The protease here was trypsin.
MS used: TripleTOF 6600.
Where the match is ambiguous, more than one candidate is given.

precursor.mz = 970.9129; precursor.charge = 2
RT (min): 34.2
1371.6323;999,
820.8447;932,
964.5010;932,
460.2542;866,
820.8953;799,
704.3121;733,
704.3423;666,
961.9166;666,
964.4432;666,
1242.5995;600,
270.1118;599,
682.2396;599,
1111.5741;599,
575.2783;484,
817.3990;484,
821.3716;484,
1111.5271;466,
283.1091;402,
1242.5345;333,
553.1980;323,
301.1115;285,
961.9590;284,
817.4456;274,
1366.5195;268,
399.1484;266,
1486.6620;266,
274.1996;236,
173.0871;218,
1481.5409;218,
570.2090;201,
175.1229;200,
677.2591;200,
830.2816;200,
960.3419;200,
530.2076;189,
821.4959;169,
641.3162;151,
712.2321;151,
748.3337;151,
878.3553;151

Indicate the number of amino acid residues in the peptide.
Number of residues: 17.

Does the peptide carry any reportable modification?
No, there is none to report.

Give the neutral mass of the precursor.
The neutral mass is 1939.811 Da, from (m/z − 1.00728) × 2.

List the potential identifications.
1. QGDPGDEMFFIEDGEVR (prob. 99%)

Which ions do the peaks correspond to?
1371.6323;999 y(11),
820.8447;932 ?,
964.5010;932 ?,
460.2542;866 y(4),
820.8953;799 ?,
704.3121;733 y(6),
704.3423;666 ?,
961.9166;666 precursor-H2O^2,
964.4432;666 ?,
1242.5995;600 y(10),
270.1118;599 ?,
682.2396;599 b(7)-NH3,
1111.5741;599 ?,
575.2783;484 y(5),
817.3990;484 y(7),
821.3716;484 ?,
1111.5271;466 y(9),
283.1091;402 b(3)-H2O,
1242.5345;333 ?,
553.1980;323 b(6)-NH3,
301.1115;285 b(3),
961.9590;284 ?,
817.4456;274 ?,
1366.5195;268 ?,
399.1484;266 int(PGDE),
1486.6620;266 y(12),
274.1996;236 ?,
173.0871;218 ?,
1481.5409;218 ?,
570.2090;201 b(6),
175.1229;200 ?,
677.2591;200 int(PGDEMF),
830.2816;200 ?,
960.3419;200 b(9)-NH3,
530.2076;189 ?,
821.4959;169 ?,
641.3162;151 ?,
712.2321;151 ?,
748.3337;151 ?,
878.3553;151 ?

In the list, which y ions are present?
y4, y5, y6, y7, y9, y10, y11 and y12.

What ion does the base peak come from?
m/z 1371.6323 is labelled y(11), which refers to the last 11 residues (EMFFIEDGEVR), charge 1+.